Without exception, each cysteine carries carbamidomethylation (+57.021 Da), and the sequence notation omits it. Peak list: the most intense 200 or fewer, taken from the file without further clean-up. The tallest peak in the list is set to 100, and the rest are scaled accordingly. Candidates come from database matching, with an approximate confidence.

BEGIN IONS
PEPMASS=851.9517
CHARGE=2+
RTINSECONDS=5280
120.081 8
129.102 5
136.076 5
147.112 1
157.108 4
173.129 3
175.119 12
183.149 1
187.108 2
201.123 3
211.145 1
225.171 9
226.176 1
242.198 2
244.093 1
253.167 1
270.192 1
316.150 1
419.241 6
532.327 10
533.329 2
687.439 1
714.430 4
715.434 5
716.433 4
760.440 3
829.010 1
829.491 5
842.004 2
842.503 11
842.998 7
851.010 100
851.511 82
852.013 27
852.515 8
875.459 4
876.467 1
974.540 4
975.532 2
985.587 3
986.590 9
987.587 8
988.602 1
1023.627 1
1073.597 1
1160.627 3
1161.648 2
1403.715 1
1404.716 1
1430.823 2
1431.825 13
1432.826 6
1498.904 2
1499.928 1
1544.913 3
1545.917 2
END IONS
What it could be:
  VSIDQSVVDLDIPFR: 0.99
Modified residues: none; Elemental formula: C76H123N19O25; Intensity explained: 15%; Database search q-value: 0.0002; Measured neutral mass: 1701.889 Da; Stretches of unproven order: V1-S2, D4-Q5, L10-D11, P13-F14
Peak identities:
  175.119 y1
  419.241 y3
  532.327 y4
  760.440 y6
  875.459 y7
  974.540 y8
  1073.597 y9
  1160.627 y10
  1403.715 y12
  187.108 b2
  157.108 y1-H2O
  316.150 internal SID
  120.081 imm. F
  533.329 y4 iso1
  876.467 y7 iso1
  1404.716 y12 iso1

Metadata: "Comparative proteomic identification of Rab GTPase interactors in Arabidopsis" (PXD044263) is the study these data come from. The sample is from Arabidopsis thaliana. Cleaved with trypsin. Acquired on Q Exactive.